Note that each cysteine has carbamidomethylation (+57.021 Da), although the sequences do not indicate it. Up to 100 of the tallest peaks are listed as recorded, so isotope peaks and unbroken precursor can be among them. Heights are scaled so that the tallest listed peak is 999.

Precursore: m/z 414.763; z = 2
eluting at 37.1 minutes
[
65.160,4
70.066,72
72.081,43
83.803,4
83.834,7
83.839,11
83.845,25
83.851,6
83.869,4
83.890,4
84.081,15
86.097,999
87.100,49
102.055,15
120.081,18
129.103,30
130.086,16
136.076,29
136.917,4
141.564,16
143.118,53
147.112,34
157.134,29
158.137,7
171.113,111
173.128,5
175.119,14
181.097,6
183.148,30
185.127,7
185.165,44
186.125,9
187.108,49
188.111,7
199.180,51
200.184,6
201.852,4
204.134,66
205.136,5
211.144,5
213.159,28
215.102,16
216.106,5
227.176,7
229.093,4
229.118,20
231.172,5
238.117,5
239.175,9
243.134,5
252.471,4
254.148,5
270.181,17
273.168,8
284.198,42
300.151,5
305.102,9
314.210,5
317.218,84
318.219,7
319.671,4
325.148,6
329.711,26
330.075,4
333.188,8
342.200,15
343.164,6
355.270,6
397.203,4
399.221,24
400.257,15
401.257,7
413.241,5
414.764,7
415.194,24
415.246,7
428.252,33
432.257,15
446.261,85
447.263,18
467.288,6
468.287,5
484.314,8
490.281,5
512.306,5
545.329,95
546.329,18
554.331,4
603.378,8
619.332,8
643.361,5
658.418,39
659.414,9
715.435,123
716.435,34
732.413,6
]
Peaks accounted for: 72.081 -> imm(V) | 84.081 -> imm(K-NH3) | 86.097 -> imm(L/I) | 87.100 -> imm(L/I) 13C | 102.055 -> imm(E) | 129.103 -> y1-H2O+ | 130.086 -> y1-NH3+ | 143.118 -> a2+ | 147.112 -> y1+ | 171.113 -> b2+ | 185.165 -> internal LV-CO | 186.125 -> y2-H2O+ | 187.108 -> y2-NH3+ | 188.111 -> y2-NH3+ 13C | 204.134 -> y2+ | 205.136 -> y2+ 13C | 213.159 -> internal LV | 229.118 -> internal VE | 243.134 -> internal EL | 270.181 -> internal GLV | 273.168 -> y5++ | 284.198 -> b3+ | 317.218 -> y3+ | 318.219 -> y3+ 13C | 329.711 -> y6++ | 342.200 -> internal LVE | 399.221 -> internal GLVE | 414.764 -> precursor++ | 428.252 -> y4-H2O+ | 446.261 -> y4+ | 447.263 -> y4+ 13C | 484.314 -> a5+ | 512.306 -> b5+ | 545.329 -> y5+ | 546.329 -> y5+ 13C | 658.418 -> y6+ | 715.435 -> y7+ | 716.435 -> y7+ 13C
Call: LGLVELGK
Certainty: 99%
PTMs: none
Intensity explained: 79%
From protein: Bifunctional purine biosynthesis protein ATIC (PSYICH_LOCUS1701, A0A9P0CFK2)
Position in protein: 17-24
Organism: Psylliodes chrysocephalus

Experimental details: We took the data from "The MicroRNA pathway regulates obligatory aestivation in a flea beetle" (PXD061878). Biological source: Psylliodes chrysocephalus. Conditions of this sample: material: whole body, adult females (pool of 4). Proteins were subjected to digestion with trypsin. Instrument and fragmentation method: Q Exactive, HCD.